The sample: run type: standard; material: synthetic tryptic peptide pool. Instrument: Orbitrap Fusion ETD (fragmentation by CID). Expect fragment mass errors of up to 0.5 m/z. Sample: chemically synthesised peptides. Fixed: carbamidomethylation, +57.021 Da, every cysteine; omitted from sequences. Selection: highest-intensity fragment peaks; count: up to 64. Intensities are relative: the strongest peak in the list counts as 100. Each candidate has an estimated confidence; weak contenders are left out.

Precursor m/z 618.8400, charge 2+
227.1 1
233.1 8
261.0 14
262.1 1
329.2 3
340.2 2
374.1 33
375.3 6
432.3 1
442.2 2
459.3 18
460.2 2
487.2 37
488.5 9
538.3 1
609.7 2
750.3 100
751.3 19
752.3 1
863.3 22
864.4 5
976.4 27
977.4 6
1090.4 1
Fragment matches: 538.3 (y(4)), 750.3 (y(6) +PD), 863.3 (y(7) +L), 976.4 (y(8) +L), 261.0 (b(2) +FL), 374.1 (b(3) +L), 487.2 (b(4) +L), 977.4 (b(8)), 1090.4 (b(9) +I), 233.1 (a(2)), 459.3 (a(4)), 609.7 (prec-H2O²⁺), 375.3 (b(3)+i), 751.3 (y(6)+i), 864.4 (y(7)+i)
Peptide matches:
- FLLLPDM[Oxidation]MIK | 55%
- FLLLPDMM[Oxidation]IK | 45%
The fragments leave the site open.
Measured neutral mass: 1235.665 Da